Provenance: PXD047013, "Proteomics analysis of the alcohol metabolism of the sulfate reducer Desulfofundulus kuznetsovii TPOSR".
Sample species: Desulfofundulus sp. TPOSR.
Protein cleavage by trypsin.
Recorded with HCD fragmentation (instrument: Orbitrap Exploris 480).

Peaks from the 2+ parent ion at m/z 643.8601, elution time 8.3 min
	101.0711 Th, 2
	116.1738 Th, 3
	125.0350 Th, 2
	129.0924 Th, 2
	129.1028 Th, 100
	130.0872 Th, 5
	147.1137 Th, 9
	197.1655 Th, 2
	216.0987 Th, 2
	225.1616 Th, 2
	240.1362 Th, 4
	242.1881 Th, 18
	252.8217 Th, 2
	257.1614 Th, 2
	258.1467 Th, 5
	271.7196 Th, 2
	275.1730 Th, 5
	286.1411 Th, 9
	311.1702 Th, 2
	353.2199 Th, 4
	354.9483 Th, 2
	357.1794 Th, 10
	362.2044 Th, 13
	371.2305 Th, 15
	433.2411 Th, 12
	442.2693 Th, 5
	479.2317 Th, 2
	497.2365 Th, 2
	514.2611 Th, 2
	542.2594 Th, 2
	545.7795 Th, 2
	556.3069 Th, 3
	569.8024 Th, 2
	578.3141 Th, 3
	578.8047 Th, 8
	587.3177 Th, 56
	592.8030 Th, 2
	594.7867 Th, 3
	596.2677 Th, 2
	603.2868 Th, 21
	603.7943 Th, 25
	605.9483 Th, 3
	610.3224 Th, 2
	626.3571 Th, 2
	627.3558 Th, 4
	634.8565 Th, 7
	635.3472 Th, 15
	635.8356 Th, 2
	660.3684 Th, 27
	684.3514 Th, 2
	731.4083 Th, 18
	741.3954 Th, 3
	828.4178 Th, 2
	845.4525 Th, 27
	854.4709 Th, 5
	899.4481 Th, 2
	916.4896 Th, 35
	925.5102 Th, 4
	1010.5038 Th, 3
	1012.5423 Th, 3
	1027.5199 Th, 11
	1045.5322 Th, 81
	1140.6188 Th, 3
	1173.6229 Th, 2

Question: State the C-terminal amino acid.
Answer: The residue is lysine (K).

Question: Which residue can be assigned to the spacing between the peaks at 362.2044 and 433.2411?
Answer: Here the gap is 71.0367, a match for alanine (A) with its residue mass of 71.0371.

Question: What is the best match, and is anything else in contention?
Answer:
1. IKEANAGGIASQK, probability 0.99

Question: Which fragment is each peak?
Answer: 101.0711 [imm(Q)], 129.1028 [y1-H2O], 130.0872 [y1-NH3], 147.1137 [y1], 216.0987 [int. SQ], 225.1616 [b2-NH3], 242.1881 [b2], 257.1614 [y2-H2O], 258.1467 [y2-NH3], 275.1730 [y2], 353.2199 [b3-H2O], 362.2044 [y3], 371.2305 [b3], 433.2411 [y4], 442.2693 [b4], 514.2611 [y11-H2O 2+], 556.3069 [b5], 578.3141 [y12-H2O 2+], 578.8047 [y12-NH3 2+], 587.3177 [y12 2+], 610.3224 [b6-NH3], 627.3558 [b6], 634.8565 [parent-H2O 2+], 635.3472 [parent-NH3 2+], 660.3684 [y7], 731.4083 [y8], 741.3954 [b8], 828.4178 [y9-NH3], 845.4525 [y9], 854.4709 [b9], 899.4481 [y10-NH3], 916.4896 [y10], 925.5102 [b10], 1012.5423 [b11], 1027.5199 [y11-H2O], 1045.5322 [y11], 1140.6188 [b12], 1173.6229 [y12]

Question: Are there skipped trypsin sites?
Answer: 1, located after K2.